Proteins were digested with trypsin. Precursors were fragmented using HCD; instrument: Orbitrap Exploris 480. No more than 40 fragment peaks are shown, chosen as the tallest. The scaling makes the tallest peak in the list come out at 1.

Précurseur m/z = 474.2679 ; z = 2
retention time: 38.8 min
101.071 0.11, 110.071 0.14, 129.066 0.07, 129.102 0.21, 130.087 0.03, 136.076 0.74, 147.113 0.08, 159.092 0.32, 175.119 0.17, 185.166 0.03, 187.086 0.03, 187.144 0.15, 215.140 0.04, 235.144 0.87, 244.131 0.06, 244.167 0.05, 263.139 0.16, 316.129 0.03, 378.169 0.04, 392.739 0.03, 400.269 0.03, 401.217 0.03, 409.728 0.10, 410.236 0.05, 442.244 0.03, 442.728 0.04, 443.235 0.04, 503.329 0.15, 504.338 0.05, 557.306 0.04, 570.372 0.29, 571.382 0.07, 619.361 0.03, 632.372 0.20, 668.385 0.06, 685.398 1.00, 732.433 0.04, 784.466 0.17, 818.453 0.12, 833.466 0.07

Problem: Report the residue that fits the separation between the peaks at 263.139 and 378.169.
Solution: Peak-to-peak difference 115.030; matches aspartate (D), residue mass 115.027.

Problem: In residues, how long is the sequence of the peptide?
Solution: Length: 8 residues.

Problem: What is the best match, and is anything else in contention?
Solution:
1. YVDGIRPK, probability 99%

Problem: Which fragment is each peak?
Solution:
y1-H2O 129.10
y1-NH3 130.09
Y immonium 136.08
y1 147.11
a2 235.14
y2 244.17
b2 263.14
b3 378.17
y7(2+) 392.74
y3 400.27
b7(2+) 401.22
int(DGIR) 442.24
y5 570.37
y6-NH3 668.39
y6 685.40
y7 784.47

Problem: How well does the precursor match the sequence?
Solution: The calculated m/z equals 474.2691; accordingly, the error equals -2.5 ppm.

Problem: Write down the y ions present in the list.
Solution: y1, y2, y3, y5, y6 and y7.

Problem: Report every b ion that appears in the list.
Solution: b2, b3 and b7.

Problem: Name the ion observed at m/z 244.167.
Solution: The ion y2 accounts for m/z 244.167: the last 2 residues (PK), charge 1+.